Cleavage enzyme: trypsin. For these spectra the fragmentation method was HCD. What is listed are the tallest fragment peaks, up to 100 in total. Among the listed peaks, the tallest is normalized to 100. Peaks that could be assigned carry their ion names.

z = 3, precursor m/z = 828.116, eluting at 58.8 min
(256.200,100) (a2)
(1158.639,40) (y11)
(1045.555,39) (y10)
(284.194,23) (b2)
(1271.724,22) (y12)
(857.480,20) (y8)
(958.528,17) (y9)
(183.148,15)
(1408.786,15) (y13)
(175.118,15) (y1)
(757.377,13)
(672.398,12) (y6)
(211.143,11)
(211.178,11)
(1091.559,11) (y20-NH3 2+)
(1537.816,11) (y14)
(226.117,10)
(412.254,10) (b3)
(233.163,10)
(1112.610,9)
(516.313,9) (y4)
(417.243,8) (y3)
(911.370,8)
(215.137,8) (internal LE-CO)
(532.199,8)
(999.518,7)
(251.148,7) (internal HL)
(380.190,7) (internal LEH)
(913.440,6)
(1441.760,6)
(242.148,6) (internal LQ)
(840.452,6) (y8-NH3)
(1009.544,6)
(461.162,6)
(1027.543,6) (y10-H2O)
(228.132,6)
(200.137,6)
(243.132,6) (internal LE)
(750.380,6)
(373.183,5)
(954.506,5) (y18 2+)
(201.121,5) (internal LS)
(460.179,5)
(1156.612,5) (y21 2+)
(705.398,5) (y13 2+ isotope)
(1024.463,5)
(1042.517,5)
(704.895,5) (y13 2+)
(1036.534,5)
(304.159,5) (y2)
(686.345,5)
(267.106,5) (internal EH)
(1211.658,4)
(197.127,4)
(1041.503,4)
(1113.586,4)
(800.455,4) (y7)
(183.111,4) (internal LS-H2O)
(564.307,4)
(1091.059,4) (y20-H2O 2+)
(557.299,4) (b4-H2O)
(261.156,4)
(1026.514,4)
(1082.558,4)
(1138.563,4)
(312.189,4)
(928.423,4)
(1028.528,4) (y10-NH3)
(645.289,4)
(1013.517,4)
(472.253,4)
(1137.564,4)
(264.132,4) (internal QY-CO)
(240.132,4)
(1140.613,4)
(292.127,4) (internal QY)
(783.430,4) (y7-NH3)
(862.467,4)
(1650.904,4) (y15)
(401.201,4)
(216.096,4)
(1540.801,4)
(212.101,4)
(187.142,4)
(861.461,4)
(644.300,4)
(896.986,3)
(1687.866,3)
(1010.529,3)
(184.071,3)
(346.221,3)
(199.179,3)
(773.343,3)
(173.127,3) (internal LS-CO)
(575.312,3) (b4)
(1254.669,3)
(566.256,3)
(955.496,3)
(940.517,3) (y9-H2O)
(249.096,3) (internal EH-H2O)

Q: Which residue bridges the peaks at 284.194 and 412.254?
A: Spacing 128.060 -> glutamine (Q), residue mass 128.059.

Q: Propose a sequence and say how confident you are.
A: (cam)-LLQYADALEHLLSTGQGVVLER (prob. 0.85); else none of these (prob. 0.15)

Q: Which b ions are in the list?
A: b2, b3 and b4.

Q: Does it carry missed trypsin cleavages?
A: Missed sites: 0.